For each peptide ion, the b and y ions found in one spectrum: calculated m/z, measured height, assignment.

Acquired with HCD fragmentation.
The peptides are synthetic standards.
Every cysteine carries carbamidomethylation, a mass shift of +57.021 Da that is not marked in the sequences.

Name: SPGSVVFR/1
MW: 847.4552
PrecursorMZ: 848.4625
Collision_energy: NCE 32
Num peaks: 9
175.119 100 y1+
242.114 22 b3+
322.187 21 y2+
329.146 32 b4+
421.256 13 y3+
428.214 54 b5+
527.282 49 b6+
664.378 27 y6+
674.351 12 b7+

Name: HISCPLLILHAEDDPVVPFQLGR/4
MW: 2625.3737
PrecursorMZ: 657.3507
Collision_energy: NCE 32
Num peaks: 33
175.119 2 y1+
232.140 2 y2+
251.150 16 b2+
298.136 2 b5++
310.679 1 y5++
338.182 1 b3+
345.224 4 y3+
354.679 2 b6++
359.206 42 y6++
408.740 6 y7++
411.221 2 b7++
467.763 1 b8++
473.283 11 y4+
498.213 5 b4+
571.287 1 b15+++
592.834 3 b10++
620.352 13 y5+
628.353 3 b11++
692.874 3 b12++
708.350 2 b6+
717.404 100 y6+
750.387 6 b13++
807.901 65 b14++
816.473 13 y7+
821.434 3 b7+
856.427 22 b15++
905.961 23 b16++
934.518 5 b8+
955.496 3 b17++
1047.602 3 b9+
1184.661 1 b10+
1499.767 1 b13+
1614.794 1 b14+

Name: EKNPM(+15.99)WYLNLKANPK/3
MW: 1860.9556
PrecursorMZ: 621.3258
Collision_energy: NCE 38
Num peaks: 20
147.113 38 y1+
244.166 100 y2+
258.145 17 b2+
279.174 2 y5++
358.208 29 y3+
372.188 43 b3+
392.737 9 y7++
429.246 47 y4+
449.279 9 y8++
530.811 6 y9++
557.341 44 y5+
616.276 7 b5+
623.851 7 y10++
670.425 27 y6+
697.368 6 y11++
745.895 9 y12++
784.468 36 y7+
897.552 31 y8+
1060.615 20 y9+
1246.694 17 y10+

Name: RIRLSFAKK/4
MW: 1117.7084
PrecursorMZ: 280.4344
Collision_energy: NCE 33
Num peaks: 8
147.113 25 y1+
213.650 100 b3++
270.192 23 b2+
275.208 10 y2+
313.708 42 b5++
346.245 6 y3+
387.243 6 b6++
539.378 6 b4+

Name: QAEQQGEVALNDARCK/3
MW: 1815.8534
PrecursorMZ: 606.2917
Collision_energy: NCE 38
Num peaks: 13
147.113 100 y1+
200.103 26 b2+
307.143 28 y2+
329.146 15 b3+
438.721 17 y7++
474.240 18 y8++
523.774 17 y9++
534.282 67 y4+
649.309 26 y5+
763.352 62 y6+
876.436 55 y7+
947.473 57 y8+
1046.541 26 y9+

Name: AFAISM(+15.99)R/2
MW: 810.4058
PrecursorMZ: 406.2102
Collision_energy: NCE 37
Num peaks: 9
175.119 37 y1+
219.113 100 b2+
261.639 1 y4++
290.150 14 b3+
322.154 3 y2+
409.186 44 y3+
522.270 33 y4+
593.308 45 y5+
740.376 1 y6+

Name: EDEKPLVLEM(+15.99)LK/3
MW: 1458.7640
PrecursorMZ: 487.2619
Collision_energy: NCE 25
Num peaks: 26
147.113 2 y1+
245.077 2 b2+
260.197 3 y2+
268.641 1 y4++
325.183 27 y5++
356.679 1 b6++
374.119 1 b3+
374.717 4 y6++
406.213 1 b7++
407.232 10 y3+
431.259 1 y7++
462.755 1 b8++
479.786 3 y8++
502.214 1 b4+
536.275 51 y4+
543.833 4 y9++
599.267 1 b5+
608.354 4 y10++
649.359 100 y5+
665.868 6 y11++
712.351 7 b6+
748.427 15 y6+
811.420 5 b7+
861.511 1 y7+
924.504 1 b8+
958.564 4 y8+

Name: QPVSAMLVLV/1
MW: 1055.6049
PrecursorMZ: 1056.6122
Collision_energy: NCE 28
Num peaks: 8
226.119 9 b2+
325.187 27 b3+
412.219 6 b4+
483.256 23 b5+
614.297 49 b6+
727.381 95 b7+
826.449 100 b8+
939.533 43 b9+

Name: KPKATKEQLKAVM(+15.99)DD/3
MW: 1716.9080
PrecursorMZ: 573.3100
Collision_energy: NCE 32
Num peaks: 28
134.045 29 y1+
226.155 45 b2+
249.072 70 y2+
327.719 7 b6++
354.250 5 b3+
392.240 12 b7++
396.107 31 y3+
456.269 11 b8++
495.176 4 y4+
512.811 15 b9++
526.335 18 b5+
566.213 5 y5+
576.859 17 b10++
612.377 23 b11++
647.321 5 y11++
654.430 14 b6+
661.911 52 b12++
682.840 8 y12++
694.308 17 y6+
735.429 40 b13++
746.887 32 y13++
792.943 13 b14++
795.414 100 y14++
807.392 19 y7+
911.531 4 b8+
935.450 6 y8+
1024.615 7 b9+
1064.493 7 y9+

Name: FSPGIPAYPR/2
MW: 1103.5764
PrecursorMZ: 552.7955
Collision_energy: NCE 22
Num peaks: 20
175.119 1 y1+
235.108 5 b2+
272.172 1 y2+
302.166 1 y5++
332.160 1 b3+
358.708 1 y6++
389.182 2 b4+
435.235 1 y3+
435.745 100 y8++
479.261 3 y9++
502.266 10 b5+
506.272 1 y4+
599.319 1 b6+
603.325 35 y5+
670.356 1 b7+
716.409 1 y6+
773.430 2 y7+
833.419 1 b8+
870.483 6 y8+
957.515 1 y9+